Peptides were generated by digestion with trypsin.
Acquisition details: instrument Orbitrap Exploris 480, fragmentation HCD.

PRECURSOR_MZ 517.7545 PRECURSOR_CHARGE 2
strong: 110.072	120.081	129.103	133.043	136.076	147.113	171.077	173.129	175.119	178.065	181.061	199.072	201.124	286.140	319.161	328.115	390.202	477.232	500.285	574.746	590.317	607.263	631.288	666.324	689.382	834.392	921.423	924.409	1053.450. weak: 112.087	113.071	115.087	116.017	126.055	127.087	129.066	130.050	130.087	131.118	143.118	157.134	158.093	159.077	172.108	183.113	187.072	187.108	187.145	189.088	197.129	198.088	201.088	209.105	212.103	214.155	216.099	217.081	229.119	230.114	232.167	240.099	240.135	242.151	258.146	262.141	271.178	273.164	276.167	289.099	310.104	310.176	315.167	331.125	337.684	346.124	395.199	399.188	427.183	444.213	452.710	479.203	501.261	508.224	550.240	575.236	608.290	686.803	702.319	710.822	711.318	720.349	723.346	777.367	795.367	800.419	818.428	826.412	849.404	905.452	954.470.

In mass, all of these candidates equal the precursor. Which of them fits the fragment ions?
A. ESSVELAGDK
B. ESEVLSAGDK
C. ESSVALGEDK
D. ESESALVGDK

B
Matched b and y fragment ions: 7 for A, 11 for B, 5 for C and 8 for D.

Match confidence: 0.99
Fragment annotation: y_1-H2O = 129.103, y_1-NH3 = 130.087, y_1 = 147.113, a_2 = 189.088, internal SAG-H2O = 198.088, b_2-H2O = 199.072, internal SAG = 216.099, b_2 = 217.081, y_5-H2O++ = 230.114, y_2 = 262.141, y_3 = 319.161, b_3-H2O = 328.115, internal SAGD = 331.125, b_3 = 346.124, y_4 = 390.202, b_4-H2O = 427.183, y_5 = 477.232, y_6 = 590.317, y_7 = 689.382, y_8-H2O = 800.419, y_8 = 818.428, y_9 = 905.452
Likely co-fragmented peptide: IQEKEEEFENTR, 3+, precursor 517.91. Ions: y_1 = 175.119, b_2 = 242.151, y_2 = 276.167, y_5 = 666.324, y_6 = 795.367, y_7 = 924.409, y_8 = 1053.450